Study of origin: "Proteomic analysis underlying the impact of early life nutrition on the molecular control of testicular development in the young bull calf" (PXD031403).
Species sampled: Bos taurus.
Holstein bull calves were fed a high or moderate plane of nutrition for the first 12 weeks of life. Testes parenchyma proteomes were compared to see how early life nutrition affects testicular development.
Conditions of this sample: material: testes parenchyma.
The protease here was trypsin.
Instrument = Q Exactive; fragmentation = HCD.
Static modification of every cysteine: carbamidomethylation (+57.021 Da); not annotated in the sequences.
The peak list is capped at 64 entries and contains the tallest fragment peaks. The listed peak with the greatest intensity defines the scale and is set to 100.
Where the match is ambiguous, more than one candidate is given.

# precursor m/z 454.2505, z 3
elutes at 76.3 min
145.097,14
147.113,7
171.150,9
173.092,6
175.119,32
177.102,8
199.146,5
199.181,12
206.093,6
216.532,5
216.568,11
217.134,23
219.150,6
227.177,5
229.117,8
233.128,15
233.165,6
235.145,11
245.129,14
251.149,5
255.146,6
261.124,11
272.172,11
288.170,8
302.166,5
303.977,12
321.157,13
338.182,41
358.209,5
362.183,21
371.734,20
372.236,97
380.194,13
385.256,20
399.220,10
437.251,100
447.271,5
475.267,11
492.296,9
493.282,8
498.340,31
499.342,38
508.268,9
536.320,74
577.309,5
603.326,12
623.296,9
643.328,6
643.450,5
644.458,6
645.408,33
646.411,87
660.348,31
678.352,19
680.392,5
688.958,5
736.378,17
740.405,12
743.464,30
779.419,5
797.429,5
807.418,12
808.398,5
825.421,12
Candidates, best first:
1. ELHLQGFVVYR: firm, 99%
Monoisotopic mass: 1359.7299 Da
Precursor mass error: -0.2 ppm
Explained intensity: 39%
Backbone bonds with an ion: 8 of 10
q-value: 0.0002
Peak identities: y1 175.119, b5-18^2+ 302.166, y2-17 321.157, y2 338.182, b3-18 362.183, b3 380.194, y3 437.251, b4-18 475.267, int. LHLQ 492.296, b4 493.282, y4 536.320, b5-18 603.326, b6-18 660.348, b6 678.352, y6 740.405, a7 797.429, b7-18 807.418, b7-17 808.398, b7 825.421